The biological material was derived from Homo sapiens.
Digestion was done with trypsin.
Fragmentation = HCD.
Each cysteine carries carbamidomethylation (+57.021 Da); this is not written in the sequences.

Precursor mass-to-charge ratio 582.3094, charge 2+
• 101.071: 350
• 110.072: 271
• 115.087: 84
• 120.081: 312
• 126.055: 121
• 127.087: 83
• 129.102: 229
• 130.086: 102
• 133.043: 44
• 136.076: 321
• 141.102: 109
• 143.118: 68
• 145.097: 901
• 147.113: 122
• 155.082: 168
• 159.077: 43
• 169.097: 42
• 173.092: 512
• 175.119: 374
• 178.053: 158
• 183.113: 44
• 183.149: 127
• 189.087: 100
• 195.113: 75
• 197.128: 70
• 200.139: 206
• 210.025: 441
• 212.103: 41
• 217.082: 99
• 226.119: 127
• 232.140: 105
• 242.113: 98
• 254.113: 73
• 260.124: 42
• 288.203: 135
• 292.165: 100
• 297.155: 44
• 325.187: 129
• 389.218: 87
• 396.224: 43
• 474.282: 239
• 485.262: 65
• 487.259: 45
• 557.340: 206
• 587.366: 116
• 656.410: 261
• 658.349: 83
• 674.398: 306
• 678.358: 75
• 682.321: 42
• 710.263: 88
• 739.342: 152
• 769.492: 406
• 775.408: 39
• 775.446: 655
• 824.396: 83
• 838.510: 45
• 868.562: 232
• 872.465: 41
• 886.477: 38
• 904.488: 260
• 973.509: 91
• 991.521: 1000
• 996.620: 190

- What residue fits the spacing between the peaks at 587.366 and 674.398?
  Peak-to-peak difference 87.032; matches serine (S), residue mass 87.032.

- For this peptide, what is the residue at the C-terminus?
  Arginine, i.e. R.

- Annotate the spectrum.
  y8 (991.521); a2 (145.097); y6 (775.446); b2 (173.092); y1 (175.119); y5 (674.398); y7 (904.488); y3 (474.282); b2-H2O (155.082); y2 (288.203); y4 (587.366); internal-TS (189.087); internal-SE (217.082); b3-H2O (242.113); y8-H2O (973.509); y8-H2O²⁺ (487.259); internal-AS (159.077); b3 (260.124); y7-H2O (886.477)

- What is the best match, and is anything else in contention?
  TASETSLWLR (99%)

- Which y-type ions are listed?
  y1, y2, y3, y4, y5, y6, y7 and y8.